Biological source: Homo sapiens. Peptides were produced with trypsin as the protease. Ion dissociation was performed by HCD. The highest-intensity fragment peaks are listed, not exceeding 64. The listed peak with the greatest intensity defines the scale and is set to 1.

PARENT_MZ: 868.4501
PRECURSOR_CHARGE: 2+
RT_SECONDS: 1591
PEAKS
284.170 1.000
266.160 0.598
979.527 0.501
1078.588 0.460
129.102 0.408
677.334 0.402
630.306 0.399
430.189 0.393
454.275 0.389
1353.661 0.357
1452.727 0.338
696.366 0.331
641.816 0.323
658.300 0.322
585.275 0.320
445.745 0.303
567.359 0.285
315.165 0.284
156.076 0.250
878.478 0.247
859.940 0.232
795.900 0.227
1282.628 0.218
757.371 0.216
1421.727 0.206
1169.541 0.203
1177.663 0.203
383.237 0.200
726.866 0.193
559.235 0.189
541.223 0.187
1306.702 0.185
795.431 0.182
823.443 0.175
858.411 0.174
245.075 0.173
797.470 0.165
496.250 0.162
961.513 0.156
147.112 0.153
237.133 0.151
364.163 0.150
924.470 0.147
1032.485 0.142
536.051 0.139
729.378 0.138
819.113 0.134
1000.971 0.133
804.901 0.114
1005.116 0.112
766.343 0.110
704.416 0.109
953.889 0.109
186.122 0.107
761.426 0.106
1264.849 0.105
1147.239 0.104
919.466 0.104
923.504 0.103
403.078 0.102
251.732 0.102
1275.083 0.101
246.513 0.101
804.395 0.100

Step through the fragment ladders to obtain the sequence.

The uncharged mass of the precursor at m/z 868.4501 (2+) is 1734.886 Da.

From the C-terminus, the y series, with water plus one proton (19.018) as its origin:
y1 147.112: +128.094 = K
y2 284.170: +137.058 = H
y3 383.237: +99.067 = V
y4 454.275: +71.038 = A
y5 567.359: +113.084 = L/I
y6 704.416: +137.057 = H
y8 878.478: +174.062 = a mass that would fit S + S
y9 979.527: +101.049 = T
y10 1078.588: +99.061 = V
y11 1177.663: +99.075 = V
y12 1306.702: +129.039 = E
y13 1421.727: +115.025 = D
Last y -> MH+ (whole peptide): 314.17 = a gap that fits K + W (order open)

b ladder from the N-terminus, baseline proton = 1.007:
b2 186.122: +185.115 = a gap that fits G + K (order open)
b3 315.165: +129.043 = E
b4 430.189: +115.024 = D
b5 559.235: +129.046 = E
b6 658.300: +99.065 = V
b7 757.371: +99.071 = V
b8 858.411: +101.040 = T
b10 1032.485: +174.074 = a mass that would fit S + S
b11 1169.541: +137.056 = H
b12 1282.628: +113.087 = L/I
b13 1353.661: +71.033 = A
b14 1452.727: +99.066 = V
Interval from the last b ion to the full peptide (MH+ less H2O): 265.16 = a gap that fits H + K (order open)

These steps get as far as [185.115 Da]EDEVVT[174.074 Da]HLAVHK, leaving the gaps open. Mass does not tell L from I, so L stands for either.

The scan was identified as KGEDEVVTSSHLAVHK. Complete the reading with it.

185.115 Da is KG, whose residues add up to 185.116.
174.074 Da is SS, whose residues add up to 174.064.
Its calculated mass is 1734.890 Da, and the precursor gives 1734.886.

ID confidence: 0.99
Peak assignments: {"y1-H2O": 129.102, "y1": 147.112, "b2": 186.122, "internal VH": 237.133, "internal ED": 245.075, "y2-H2O": 266.160, "y2": 284.170, "b3": 315.165, "y3": 383.237, "b4": 430.189, "y4": 454.275, "b5-H2O": 541.223, "b5": 559.235, "y5": 567.359, "b11++": 585.275, "a6": 630.306, "b12++": 641.816, "b6": 658.300, "b13++": 677.334, "y6": 704.416, "b14++": 726.866, "a7": 729.378, "b7": 757.371, "y15-NH3++": 795.900, "y15++": 804.395, "y15++ 13C": 804.901, "b8": 858.411, "precursor-NH3++": 859.940, "y8": 878.478, "y9-H2O": 961.513, "y9": 979.527, "b10": 1032.485, "y10": 1078.588, "b11": 1169.541, "y11": 1177.663, "b12": 1282.628, "y12": 1306.702, "b13": 1353.661, "y13": 1421.727, "b14": 1452.727}